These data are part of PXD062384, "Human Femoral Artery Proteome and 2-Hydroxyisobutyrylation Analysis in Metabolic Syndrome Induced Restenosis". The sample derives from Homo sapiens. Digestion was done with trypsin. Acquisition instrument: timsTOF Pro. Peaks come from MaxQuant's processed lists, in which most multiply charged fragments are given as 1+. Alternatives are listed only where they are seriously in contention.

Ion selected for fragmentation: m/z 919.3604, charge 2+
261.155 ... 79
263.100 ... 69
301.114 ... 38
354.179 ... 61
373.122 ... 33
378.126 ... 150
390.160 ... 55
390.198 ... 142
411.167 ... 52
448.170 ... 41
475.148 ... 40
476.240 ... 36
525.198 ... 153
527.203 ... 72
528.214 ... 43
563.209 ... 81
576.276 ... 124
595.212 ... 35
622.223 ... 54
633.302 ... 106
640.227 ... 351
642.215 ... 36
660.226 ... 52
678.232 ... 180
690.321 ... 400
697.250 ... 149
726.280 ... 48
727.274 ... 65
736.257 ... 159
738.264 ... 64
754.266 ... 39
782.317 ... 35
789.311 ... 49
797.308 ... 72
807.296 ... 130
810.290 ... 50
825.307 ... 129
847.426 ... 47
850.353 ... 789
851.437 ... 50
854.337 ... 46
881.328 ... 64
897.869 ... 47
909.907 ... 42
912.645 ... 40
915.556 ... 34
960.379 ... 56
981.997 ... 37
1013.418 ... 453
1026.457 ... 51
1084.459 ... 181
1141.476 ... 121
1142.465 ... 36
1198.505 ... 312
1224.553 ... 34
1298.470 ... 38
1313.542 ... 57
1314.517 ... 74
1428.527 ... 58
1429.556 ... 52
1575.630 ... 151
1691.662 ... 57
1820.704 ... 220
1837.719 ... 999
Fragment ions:
261.155	y3
390.198	y4
576.276	y5
633.302	y6
690.321	y7
850.353	y8
1013.418	y9
1084.459	y10
1141.476	y11
1198.505	y12
1313.542	y13
1428.527	y14
1575.630	y15
263.100	b2
525.198	b4
640.227	b5
697.250	b6
754.266	b7
825.307	b8
622.223	b5-H2O
736.257	b7-H2O
807.296	b8-H2O
726.280	a7
797.308	a8
1837.719	parent
301.114	int(DGGA)
Ranking: {"FDFDDGGAYC[Carbamidomethyl]GGWEGGK": 0.99}
Intensity explained: 70%
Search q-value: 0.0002
Neutral mass: 1836.706 Da
Residues whose order the peaks leave open: F1-D2, G15-K17